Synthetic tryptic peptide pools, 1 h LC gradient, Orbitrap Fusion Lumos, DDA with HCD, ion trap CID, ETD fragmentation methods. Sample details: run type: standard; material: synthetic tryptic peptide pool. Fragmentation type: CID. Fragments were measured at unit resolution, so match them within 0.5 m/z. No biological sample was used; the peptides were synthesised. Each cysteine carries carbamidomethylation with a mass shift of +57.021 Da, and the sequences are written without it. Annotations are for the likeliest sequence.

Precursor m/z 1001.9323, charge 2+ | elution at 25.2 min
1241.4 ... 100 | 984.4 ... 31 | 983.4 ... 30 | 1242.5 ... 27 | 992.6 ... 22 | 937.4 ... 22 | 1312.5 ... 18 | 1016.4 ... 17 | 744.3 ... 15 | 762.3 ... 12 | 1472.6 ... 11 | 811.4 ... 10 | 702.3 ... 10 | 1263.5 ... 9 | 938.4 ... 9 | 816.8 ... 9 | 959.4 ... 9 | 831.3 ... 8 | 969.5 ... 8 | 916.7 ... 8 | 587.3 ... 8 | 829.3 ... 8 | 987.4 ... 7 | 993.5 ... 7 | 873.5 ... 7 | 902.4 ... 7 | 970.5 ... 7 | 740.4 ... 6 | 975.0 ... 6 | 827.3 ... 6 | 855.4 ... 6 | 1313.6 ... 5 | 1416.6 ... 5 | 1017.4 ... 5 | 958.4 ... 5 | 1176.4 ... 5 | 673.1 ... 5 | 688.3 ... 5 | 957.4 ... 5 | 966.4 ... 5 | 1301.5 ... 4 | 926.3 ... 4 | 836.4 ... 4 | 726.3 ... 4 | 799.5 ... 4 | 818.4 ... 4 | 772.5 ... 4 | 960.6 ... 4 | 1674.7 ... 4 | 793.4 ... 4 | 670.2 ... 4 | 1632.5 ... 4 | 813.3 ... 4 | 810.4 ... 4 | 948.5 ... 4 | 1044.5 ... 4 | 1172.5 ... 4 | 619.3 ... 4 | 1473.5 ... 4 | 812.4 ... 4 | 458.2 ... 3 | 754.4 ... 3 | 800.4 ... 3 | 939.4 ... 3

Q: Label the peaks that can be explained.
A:
458.2  y4
587.3  y5
702.3  y6
744.3  b7-H2O
762.3  b7
813.3  y7-H2O
816.8  y15++
831.3  y7
873.5  y16++
902.4  y8
916.7  y17++
959.4  y9
969.5  b9-H2O
987.4  b9
1016.4  y10
1017.4  y10 isotope
1044.5  b10
1172.5  b12
1241.4  y12
1242.5  y12 isotope
1301.5  b13
1312.5  y13
1313.6  y13 isotope
1416.6  b14
1472.6  y14
1473.5  y14 isotope
1632.5  y15
1674.7  b16

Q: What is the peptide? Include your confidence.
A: LGSLCCAPQGGAEDEEGPR
Conf.: very strong, 99%

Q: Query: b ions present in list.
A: b7, b9, b10, b12, b13, b14 and b16.

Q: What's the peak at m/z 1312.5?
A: Ion: y13. m/z: 1312.5. Corresponds to the last 13 residues (APQGGAEDEEGPR), charge 1+.

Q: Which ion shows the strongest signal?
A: The peak at m/z 1241.4 is the ion y12, which here means the last 12 residues (PQGGAEDEEGPR), charge 1+.

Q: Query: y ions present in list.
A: y4, y5, y6, y7, y8, y9, y10, y12, y13, y14, y15, y16 and y17.